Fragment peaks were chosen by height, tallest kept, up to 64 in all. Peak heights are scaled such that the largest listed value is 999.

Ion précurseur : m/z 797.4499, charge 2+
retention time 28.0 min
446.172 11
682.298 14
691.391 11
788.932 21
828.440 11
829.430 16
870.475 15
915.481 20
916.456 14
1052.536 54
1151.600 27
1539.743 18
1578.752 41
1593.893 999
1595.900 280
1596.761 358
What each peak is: 870.48 (y7+), 788.93 (parent-NH3++), 1593.89 (parent+)
Suggested sequence: AHIVFRPTLQQQR
Estimated probability: 60%
Measured neutral mass: 1592.885 Da

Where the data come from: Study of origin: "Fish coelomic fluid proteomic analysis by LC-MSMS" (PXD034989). Proteins were subjected to digestion with trypsin. Measurements were performed with timsTOF Pro as the instrument.